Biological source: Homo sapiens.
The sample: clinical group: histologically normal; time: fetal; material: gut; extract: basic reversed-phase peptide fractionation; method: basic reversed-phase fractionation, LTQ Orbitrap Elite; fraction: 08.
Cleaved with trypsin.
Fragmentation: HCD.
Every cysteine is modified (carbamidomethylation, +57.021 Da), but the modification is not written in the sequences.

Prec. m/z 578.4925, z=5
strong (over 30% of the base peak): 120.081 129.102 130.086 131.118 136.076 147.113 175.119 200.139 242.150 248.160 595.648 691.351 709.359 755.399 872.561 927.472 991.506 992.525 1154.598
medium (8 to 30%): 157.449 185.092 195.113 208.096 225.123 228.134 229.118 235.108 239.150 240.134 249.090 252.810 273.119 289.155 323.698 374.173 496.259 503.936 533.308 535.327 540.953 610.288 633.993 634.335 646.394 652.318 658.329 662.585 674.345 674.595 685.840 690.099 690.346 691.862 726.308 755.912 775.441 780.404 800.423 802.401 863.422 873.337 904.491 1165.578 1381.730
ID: LQTM[Oxidation]KEELDFQKNIYSEELRETK [99%]
Bond coverage: 14 of 22; From protein: Prelamin-A/C (LMNA, P02545); Location: 197-219; Measured neutral mass: 2887.426 Da; Residues the ladder does not order: L1-Q2, T3-M4, K5-L8, F10-Q11, I14-Y15, R20-E21
Peak identities: {"120.081": "imm(F)", "129.102": "y(1)-H2O", "130.086": "y(1)-NH3", "136.076": "imm(Y)", "147.113": "y(1)", "200.139": "internal-NI-CO", "225.123": "b(2)-NH3", "228.134": "internal-NI", "229.118": "internal-LD", "242.150": "b(2)", "248.160": "y(2)", "249.090": "internal-TM[Oxidation]", "323.698": "y(5) 2+", "496.259": "y(8) 2+", "503.936": "y(12) 3+", "533.308": "y(4)", "595.648": "y(14) 3+", "633.993": "y(15) 3+", "634.335": "y(10) 2+", "646.394": "y(5)", "691.351": "y(11) 2+", "755.399": "y(12) 2+", "775.441": "y(6)", "800.423": "y(19) 3+", "802.401": "b(13)-H2O 2+", "904.491": "y(7)", "991.506": "y(8)"}